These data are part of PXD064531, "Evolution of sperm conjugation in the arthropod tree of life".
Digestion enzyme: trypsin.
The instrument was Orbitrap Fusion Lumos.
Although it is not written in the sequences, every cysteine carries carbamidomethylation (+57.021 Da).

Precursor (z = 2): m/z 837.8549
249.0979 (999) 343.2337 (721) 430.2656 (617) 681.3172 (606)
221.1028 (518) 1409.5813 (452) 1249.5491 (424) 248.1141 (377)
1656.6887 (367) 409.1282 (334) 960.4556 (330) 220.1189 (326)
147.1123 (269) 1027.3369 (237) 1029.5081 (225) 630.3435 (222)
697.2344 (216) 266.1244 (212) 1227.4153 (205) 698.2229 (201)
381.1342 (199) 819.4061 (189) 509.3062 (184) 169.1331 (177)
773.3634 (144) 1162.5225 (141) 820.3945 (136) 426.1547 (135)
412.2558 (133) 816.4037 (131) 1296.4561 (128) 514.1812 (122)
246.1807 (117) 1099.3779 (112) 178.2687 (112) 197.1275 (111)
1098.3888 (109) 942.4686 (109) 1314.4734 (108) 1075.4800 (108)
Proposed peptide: QHCSSDGSGEAESPVK
Conf.: high, 99%
Runners-up: -
Modifications: only the fixed ones; Explained intensity: 65%; Bonds covered: 11 of 15; Source protein: Thioredoxin domain-containing protein (g.24038, A0A1B6GKS1); Residues: 103-118; Observed mass: 1673.695 Da
Matched peaks: 147.1123: y1; 246.1807: y2; 343.2337: y3; 430.2656: y4; 630.3435: y6; 816.4037: y8; 960.4556: y10; 1075.4800: y11; 1162.5225: y12; 1249.5491: y13; 1409.5813: y14; 266.1244: b2; 426.1547: b3; 412.2558: y4-H2O; 248.1141: b2-H2O; 249.0979: b2-NH3; 409.1282: b3-NH3; 697.2344: b6-H2O; 698.2229: b6-NH3; 514.1812: b10-H2O++; 1098.3888: b11-H2O; 1099.3779: b11-NH3; 1314.4734: b13-H2O; 169.1331: int PV-CO; 197.1275: int PV